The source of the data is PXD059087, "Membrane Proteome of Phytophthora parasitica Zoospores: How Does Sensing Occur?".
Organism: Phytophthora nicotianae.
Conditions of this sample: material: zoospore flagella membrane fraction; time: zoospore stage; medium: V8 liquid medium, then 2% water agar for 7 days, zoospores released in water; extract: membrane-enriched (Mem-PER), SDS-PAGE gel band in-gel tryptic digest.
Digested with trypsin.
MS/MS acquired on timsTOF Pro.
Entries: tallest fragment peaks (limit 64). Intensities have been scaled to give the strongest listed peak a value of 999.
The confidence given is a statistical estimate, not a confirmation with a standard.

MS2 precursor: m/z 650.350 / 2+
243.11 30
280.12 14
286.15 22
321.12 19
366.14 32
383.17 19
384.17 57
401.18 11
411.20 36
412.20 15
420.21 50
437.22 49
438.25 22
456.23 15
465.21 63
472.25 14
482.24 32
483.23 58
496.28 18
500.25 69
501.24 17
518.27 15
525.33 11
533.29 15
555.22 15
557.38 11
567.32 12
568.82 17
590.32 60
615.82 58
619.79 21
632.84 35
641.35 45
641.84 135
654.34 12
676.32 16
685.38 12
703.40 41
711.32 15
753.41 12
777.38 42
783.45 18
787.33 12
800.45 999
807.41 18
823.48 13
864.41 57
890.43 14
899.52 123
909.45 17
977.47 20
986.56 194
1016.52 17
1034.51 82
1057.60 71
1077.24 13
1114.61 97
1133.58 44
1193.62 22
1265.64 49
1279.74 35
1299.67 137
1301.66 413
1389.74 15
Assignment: ANGASVPIGIDASK (very high, 99%)
Modifications: none | Molecular formula: C55H94N16O20 | Backbone bonds with an ion: 9 of 13
Annotated peaks: 243.11: b3, 383.17: b5-H2O, 401.18: b5, 420.21: y4, 472.25: a6, 482.24: b6-H2O, 483.23: b6-NH3, 496.28: int(PIGID), 500.25: b6, 533.29: y5, 567.32: int(PIGIDA), 590.32: y6, 641.35: p-H2O^2, 641.84: p-NH3^2, 685.38: y7-H2O, 703.40: y7, 800.45: y8, 899.52: y9, 986.56: y10, 1057.60: y11, 1114.61: y12
Probable second peptide in the scan: APVGLSTWNNSR/2 at m/z 651.34, with 676.32: y5, 864.41: y7, 1034.51: y9, 1133.58: y10